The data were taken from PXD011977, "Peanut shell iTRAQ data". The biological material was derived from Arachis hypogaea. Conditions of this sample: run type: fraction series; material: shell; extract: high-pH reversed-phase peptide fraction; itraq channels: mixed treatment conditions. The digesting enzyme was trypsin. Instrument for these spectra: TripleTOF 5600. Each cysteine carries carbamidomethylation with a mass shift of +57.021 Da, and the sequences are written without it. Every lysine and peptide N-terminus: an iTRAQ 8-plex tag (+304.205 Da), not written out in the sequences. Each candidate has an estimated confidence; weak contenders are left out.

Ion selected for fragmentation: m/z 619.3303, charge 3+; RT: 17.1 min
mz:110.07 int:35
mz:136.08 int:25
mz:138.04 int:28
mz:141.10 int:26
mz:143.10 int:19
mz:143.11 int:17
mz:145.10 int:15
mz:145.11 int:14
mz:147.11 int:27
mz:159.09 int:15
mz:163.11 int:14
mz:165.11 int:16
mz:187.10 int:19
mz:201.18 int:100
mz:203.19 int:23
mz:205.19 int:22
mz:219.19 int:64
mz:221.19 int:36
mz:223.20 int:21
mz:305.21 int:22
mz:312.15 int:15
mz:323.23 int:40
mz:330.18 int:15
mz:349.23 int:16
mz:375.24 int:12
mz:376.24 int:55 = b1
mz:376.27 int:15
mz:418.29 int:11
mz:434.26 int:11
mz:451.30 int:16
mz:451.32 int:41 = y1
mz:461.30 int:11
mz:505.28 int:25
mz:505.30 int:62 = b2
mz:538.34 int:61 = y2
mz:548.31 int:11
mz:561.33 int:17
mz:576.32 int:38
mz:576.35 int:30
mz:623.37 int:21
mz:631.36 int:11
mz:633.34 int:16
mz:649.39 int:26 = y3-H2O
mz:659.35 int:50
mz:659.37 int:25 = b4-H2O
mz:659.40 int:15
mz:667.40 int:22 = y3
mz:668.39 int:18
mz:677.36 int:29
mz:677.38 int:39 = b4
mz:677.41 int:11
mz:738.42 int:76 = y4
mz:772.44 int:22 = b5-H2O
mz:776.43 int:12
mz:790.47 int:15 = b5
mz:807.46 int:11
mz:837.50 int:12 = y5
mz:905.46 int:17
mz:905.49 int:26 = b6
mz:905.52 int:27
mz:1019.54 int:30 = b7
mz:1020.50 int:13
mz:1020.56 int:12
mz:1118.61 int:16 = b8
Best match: AEATIDNVAESK, 99%
Elemental formula: C65[13C]14H134N20[15N]2O28 | Calculated monoisotopic mass: 1855.0148 Da | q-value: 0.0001 | Precursor neutral mass: 1854.969 Da